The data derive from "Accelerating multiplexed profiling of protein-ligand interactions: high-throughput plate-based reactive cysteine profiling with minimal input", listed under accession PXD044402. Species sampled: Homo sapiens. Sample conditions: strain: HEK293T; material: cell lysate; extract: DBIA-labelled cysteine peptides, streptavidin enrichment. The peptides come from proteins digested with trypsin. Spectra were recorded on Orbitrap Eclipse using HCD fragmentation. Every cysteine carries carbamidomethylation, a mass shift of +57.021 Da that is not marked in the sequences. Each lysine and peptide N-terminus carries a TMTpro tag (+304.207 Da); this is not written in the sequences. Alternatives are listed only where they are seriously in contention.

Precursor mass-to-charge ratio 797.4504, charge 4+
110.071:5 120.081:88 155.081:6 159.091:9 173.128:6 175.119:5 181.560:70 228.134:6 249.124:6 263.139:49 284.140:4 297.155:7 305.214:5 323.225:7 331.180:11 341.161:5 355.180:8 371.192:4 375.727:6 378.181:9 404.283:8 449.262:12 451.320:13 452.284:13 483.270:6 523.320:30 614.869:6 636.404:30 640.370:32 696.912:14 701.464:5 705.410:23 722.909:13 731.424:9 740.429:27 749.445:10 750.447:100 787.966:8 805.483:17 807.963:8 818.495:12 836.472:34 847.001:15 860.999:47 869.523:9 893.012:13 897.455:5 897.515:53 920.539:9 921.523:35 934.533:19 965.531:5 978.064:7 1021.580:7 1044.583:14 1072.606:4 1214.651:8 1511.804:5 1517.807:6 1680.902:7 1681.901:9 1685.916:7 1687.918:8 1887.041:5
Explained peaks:
- 451.32: y1
- 701.46: y3
- 614.87: y7^2
- 722.91: y9^2
- 807.96: y11^2
- 836.47: y12^2
- 893.01: y13^2
- 921.52: y14^2
- 978.06: y15^2
- 1021.58: y16^2
- 452.28: b1
- 523.32: b2
- 636.40: b3
- 750.45: b4
- 897.52: b5
- 1044.58: b6
- 1214.65: b8-H2O
- 869.52: a5
- 228.13: int. IN
- 249.12: int. FT
- 110.07: imm. H
- 120.08: imm. F
- 305.21: whole tag
Peptide call: FAINFFTSIGLGGLTDELREHLK
Confidence: confident
Precursor mass error: -0.3 ppm
Matched intensity: 49%
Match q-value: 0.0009
From protein: Pre-mRNA-splicing factor CWC22 homolog (CWC22, Q9HCG8)
Protein positions: 626-648
Protein's organism: Homo sapiens
Neutral mass: 3185.772 Da